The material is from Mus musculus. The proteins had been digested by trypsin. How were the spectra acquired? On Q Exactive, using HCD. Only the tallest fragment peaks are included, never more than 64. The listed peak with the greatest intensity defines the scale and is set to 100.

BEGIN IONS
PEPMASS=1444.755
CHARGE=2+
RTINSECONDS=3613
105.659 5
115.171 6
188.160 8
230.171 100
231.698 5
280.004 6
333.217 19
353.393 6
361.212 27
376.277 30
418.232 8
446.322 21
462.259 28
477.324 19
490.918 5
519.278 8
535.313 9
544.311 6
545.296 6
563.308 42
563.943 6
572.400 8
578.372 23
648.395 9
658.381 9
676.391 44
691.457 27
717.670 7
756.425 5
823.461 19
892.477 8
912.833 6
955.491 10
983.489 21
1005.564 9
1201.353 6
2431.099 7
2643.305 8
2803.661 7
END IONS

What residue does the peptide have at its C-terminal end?
Lysine (K)

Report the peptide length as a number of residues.
Its length is 21 residues.

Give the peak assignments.
ion	m/z
y1	376.277
y2	477.324
y3	578.372
y4	691.457
b1	361.212
b2	462.259
b3	563.308
b4	676.391
b5	823.461
b6	983.489
b3-H2O	545.296
b4-H2O	658.381
a1	333.217
a3	535.313
a4	648.395
a6	955.491
cleaved tag	230.171

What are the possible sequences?
[TMT6plex]-MTTLFC[Carbamidomethyl]INVLSEVC[Carbamidomethyl]GQDITTK[TMT6plex]
Confidence: 0.99

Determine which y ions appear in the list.
y1, y2, y3 and y4.